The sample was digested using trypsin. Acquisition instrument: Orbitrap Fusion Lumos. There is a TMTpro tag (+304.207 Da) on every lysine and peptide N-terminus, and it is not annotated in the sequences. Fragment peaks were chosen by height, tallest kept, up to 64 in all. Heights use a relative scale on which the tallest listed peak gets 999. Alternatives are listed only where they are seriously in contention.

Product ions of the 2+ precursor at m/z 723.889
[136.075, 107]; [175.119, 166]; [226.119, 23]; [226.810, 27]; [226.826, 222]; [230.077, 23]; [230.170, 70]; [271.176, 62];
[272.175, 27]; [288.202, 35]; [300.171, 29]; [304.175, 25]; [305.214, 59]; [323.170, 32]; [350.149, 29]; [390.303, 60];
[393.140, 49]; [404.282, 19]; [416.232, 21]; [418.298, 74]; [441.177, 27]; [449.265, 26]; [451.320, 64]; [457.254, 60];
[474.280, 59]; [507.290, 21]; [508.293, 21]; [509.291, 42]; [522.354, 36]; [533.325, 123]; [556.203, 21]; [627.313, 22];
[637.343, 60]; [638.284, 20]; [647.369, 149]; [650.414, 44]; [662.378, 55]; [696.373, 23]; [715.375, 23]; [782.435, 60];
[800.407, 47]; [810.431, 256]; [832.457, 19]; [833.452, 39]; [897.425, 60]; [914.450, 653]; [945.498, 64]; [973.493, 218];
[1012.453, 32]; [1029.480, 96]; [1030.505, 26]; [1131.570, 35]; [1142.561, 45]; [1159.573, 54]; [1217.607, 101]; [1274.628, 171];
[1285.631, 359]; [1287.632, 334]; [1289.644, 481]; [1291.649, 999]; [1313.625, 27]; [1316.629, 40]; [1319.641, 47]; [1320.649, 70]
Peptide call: IDNYYWLR
Confidence in the match: confident
Next best: n/a
Mods: only the fixed ones | Intensity explained: 42% | Bonds covered: 7 of 7 | Residues whose order the peaks leave open: none
Interpreted peaks:
  914.45 y6
  810.43 b4
  973.49 b5
  175.12 y1
  647.37 b3
  533.33 b2
  136.08 imm(Y)
  1029.48 y7
  418.30 b1
  945.50 a5
  271.18 y2-NH3
  897.43 y6-NH3
  637.34 y4
  457.25 y3-NH3
  390.30 a1
  782.44 a4
  305.21 cleaved tag
  474.28 y3
  1159.57 b6
  393.14 internal DNY
  800.41 y5
  288.20 y2
  1131.57 a6
  1012.45 y7-NH3
  441.18 internal NYY
  715.38 precursor-NH3(2+)
  556.20 internal DNYY